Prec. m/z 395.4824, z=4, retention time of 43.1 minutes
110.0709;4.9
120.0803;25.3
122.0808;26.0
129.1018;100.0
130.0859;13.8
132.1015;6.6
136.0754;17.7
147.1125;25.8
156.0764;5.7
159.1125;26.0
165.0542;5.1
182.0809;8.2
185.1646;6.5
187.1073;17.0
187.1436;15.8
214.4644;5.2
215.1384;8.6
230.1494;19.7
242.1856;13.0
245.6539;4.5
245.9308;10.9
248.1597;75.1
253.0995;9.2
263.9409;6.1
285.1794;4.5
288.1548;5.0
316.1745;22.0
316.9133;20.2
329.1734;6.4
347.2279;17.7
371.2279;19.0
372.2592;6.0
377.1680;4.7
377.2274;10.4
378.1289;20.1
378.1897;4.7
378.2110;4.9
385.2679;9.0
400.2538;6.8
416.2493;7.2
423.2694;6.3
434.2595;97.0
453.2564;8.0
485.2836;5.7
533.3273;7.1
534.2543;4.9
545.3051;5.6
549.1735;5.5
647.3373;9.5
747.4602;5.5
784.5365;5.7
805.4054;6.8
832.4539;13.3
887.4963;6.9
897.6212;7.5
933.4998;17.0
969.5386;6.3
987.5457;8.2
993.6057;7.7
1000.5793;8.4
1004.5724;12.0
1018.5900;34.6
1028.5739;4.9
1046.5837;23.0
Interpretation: LKEFEGKTLVSVTK
Posterior probability: 99%
Modifications: none; Elemental formula: C72H123N17O22; Precursor mass error: -1.5 ppm; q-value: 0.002; Stretches of unproven order: L1-K2, F4-E5, G6-K7
Ions assigned:
147.11 y1
248.16 y2
347.23 y3
434.26 y4
533.33 y5
747.46 y7
242.19 b2
371.23 b3
647.34 b5
832.45 b7
933.50 b8
1046.58 b9
129.10 y1-H2O
130.09 y1-NH3
230.15 y2-H2O
416.25 y4-H2O
1028.57 b9-H2O
1018.59 a9
159.11 internal VS-CO
187.11 internal VS
187.14 internal TL-CO
215.14 internal TL
288.15 internal SVT
400.25 internal GKTL
534.25 internal KEFE
120.08 imm F

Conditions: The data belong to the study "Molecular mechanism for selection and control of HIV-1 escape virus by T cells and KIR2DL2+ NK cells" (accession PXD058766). Species in the dataset: Homo sapiens and Human immunodeficiency virus 1. Conditions of this sample: strain: CD4.221-C*12:02; material: B lymphoblastoid cells; treatment: HIV-1 NL4-3 infection; genotype: virus wild type; time: 3 days post infection; extract: HLA class I peptides (W6/32 immunoprecipitation); fraction: even fraction pool. Was there a digestion step? No, the peptides were measured without protease treatment. Instrument = Q Exactive HF.